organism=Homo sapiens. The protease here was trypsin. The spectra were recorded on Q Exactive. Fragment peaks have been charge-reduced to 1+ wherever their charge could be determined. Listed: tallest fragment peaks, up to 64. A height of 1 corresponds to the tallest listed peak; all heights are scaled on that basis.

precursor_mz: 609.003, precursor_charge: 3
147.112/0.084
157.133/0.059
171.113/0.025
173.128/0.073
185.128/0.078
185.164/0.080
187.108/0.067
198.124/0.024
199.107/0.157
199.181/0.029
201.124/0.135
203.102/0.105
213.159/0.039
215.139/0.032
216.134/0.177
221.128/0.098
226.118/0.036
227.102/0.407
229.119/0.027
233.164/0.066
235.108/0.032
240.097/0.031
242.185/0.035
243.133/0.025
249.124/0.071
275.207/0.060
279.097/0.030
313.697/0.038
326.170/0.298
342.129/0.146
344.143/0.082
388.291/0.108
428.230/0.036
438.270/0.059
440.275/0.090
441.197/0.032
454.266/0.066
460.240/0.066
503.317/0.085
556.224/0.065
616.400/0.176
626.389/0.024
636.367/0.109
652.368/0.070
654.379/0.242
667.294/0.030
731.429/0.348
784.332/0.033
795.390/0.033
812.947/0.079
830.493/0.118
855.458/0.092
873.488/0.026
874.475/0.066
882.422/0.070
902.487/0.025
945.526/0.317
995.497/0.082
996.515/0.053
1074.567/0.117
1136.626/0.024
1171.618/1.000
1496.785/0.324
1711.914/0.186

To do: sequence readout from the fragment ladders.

Neutral precursor mass: 1823.987 Da, from m/z 609.003 at charge 3+.

y fragments, read from the C-terminus, starting with one water and one proton (19.018):
y1 147.112: +128.094 = K
y2 275.207: +128.095 = K
y3 388.291: +113.084 = L/I
y4 503.317: +115.026 = D
y5 616.400: +113.083 = L/I
y6 731.429: +115.029 = D
y7 830.493: +99.064 = V
y8 945.526: +115.033 = D
y9 1074.567: +129.041 = E
y10 1171.618: +97.051 = P
y 1496.785: +325.167 = a gap that this step does not resolve
y 1711.914: +215.129 = maybe K + S; order not shown
Whole peptide (MH+) minus the last y ion: 113.08 = L/I

b series, N-terminal end first, starting from the mass of a proton (1.007):
b2 201.124: +200.117 = maybe L/I + S, or T + V; order not shown
b 654.379: +453.255 = a gap that this step does not resolve
b 995.497: +341.118 = a gap that this step does not resolve

Given the precursor mass, the b ion at 201.124 and the y ion at 1711.914 break bonds that are 87.04 apart: S
Given the precursor mass, the b ion at 201.124 and the y ion at 1496.785 break bonds that are 128.09 apart: K

Result: LSK<325.167>PEDVDLDLKK, incomplete where a mass is shown. L stands for leucine or isoleucine, which have the same mass.

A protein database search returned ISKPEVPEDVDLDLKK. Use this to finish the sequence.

Gap 325.167 -> PEV (325.164)
Calculated mass 1823.988 Da; observed 1823.987 Da.

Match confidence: 0.99
What each peak is:
- y(1), 147.112
- a(2), 173.128
- int SK-H2O, 198.124
- int PE-CO, 199.107
- b(2), 201.124
- int SK, 216.134
- int PE, 227.102
- int EV, 229.119
- int LK, 242.185
- y(2), 275.207
- int PEV, 326.170
- int PED, 342.129
- int EDV, 344.143
- y(3), 388.291
- int VPED, 441.197
- int KPEV, 454.266
- y(4), 503.317
- int PEDVD, 556.224
- y(5), 616.400
- a(6), 626.389
- b(6)-H2O, 636.367
- b(6), 654.379
- int PEVPED, 667.294
- y(6), 731.429
- y(14) 2+, 812.947
- y(7), 830.493
- y(8), 945.526
- b(9), 995.497
- y(9), 1074.567
- y(10), 1171.618
- y(13), 1496.785
- y(15), 1711.914